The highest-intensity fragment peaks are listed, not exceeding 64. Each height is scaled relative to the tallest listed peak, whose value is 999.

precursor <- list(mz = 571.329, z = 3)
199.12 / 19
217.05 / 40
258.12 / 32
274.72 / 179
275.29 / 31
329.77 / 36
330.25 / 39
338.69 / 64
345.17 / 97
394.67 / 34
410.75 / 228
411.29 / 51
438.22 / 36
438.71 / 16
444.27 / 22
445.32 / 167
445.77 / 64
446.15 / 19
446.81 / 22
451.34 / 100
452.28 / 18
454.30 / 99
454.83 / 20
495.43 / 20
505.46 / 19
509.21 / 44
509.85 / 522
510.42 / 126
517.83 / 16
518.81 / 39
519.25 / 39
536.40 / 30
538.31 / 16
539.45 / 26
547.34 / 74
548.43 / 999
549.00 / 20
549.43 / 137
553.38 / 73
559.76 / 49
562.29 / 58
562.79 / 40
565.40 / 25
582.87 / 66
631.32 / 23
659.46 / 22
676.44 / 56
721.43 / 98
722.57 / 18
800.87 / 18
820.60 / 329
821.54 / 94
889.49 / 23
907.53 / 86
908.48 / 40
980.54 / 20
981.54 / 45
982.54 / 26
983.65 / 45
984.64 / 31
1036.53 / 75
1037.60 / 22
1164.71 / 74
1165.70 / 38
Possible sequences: {"[+304.2071]-TVSEVSEQPK[+304.2071]": "99%"}
Modified residues: a TMTpro tag on the N-terminus and a TMTpro tag on K10
Chemical formula: C62[13C]14H128N14[15N]4O25
Monoisotopic mass: 1710.9649 Da
Cleavages seen: 6 of 9
From protein: G patch domain-containing protein 8 (GPATCH8, Q9UKJ3)
Protein positions: 457-466
Protein's organism: Homo sapiens
Peak assignments:
548.43 → y2
509.85 → b7-H2O++
820.60 → b5
410.75 → b5++
274.72 → y2++
445.32 → b6-H2O++
451.34 → y1
454.30 → b6++
721.43 → b4
821.54 → b5 13C
907.53 → b6
1036.53 → b7
1164.71 → b8
582.87 → b8++
676.44 → y3
908.48 → b6 13C
518.81 → b7++
1165.70 → b8 13C
889.49 → b6-H2O
631.32 → b9++
1037.60 → b7 13C
659.46 → y3-NH3
452.28 → y1 13C
722.57 → b4 13C

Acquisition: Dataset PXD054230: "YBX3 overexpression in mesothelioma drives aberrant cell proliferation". Taxon: Homo sapiens. Sample details: material: cultured cells; extract: OOPS interface (RNA-bound proteins); mixed conditions: mesothelioma patient-derived cell lines 7T, 8T, 13T and healthy primary control cells. Digest: trypsin. MS instrument: Orbitrap Fusion Lumos | fragmentation: CID. The fragment scans are low resolution (about ±0.5 m/z).